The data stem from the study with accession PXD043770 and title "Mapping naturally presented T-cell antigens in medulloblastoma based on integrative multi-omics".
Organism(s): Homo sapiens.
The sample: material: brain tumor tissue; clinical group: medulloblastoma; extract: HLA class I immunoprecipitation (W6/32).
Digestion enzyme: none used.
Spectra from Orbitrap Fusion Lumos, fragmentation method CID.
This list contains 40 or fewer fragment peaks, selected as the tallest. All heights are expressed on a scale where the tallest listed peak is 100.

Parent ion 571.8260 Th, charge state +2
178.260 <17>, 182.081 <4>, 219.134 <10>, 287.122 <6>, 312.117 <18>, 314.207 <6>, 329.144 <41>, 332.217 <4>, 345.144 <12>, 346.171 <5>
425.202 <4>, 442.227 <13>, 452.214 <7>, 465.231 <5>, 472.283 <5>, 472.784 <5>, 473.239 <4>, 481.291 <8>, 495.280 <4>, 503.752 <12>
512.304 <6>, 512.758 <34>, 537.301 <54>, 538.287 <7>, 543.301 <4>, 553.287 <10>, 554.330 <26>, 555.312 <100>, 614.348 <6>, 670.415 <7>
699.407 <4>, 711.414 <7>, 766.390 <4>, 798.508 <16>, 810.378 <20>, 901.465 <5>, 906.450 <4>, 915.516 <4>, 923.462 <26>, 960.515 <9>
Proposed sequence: KLSDLLKYY
How sure: confident
PTMs: none
Molecular formula: C55H87N11O15
Calculated mass: 1141.6383 Da
Error: -0.8 ppm
Intensity explained: 15%
Cleavages seen: 5 of 8
Protein: Sorting nexin-6 (SNX6, Q9UNH7)
Location: 291-299
Residues the ladder does not order: K1-L2, S3-D4
Ion assignments: 182.081 is y1; 345.144 is y2; 442.227 is y7-H2O++; 472.283 is b8-H2O++; 472.784 is b8-H2O++ M+1; 473.239 is y3; 481.291 is b8++; 670.415 is b6; 699.407 is y5; 798.508 is b7; 901.465 is y7